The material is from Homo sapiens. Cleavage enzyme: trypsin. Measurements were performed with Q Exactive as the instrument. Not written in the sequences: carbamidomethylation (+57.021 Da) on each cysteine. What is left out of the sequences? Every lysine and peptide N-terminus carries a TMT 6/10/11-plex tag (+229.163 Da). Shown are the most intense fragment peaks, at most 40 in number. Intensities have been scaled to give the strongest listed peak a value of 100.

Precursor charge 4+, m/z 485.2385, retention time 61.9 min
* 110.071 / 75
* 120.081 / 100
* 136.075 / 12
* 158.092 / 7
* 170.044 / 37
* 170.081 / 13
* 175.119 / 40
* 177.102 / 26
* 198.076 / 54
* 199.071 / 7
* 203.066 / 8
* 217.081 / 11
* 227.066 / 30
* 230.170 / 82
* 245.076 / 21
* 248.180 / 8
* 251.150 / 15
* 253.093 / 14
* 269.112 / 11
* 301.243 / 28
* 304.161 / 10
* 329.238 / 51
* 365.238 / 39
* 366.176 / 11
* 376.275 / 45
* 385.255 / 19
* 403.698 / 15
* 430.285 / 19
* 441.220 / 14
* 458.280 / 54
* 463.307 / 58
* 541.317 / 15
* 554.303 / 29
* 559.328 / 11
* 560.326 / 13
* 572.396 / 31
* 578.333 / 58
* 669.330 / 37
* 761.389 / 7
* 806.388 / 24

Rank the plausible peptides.
1. VETSDEEIHDLHQ[+0.9840]R, probability 99%

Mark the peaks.
175.119 y1 | 304.161 y2 | 441.220 y3 | 554.303 y4 | 669.330 y5 | 806.388 y6 | 403.698 y6^2 | 329.238 b1 | 458.280 b2 | 559.328 b3 | 761.389 b5 | 158.092 y1-NH3 | 541.317 b3-H2O | 301.243 a1 | 430.285 a2 | 366.176 int. IHD | 110.071 immonium H | 230.170 whole tag

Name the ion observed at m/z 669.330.
That peak, m/z 669.330, is y5: the last 5 residues (DLHQR), charge 1+.

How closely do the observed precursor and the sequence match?
Since the calculated m/z is 485.2405, the error works out to -4.1 ppm.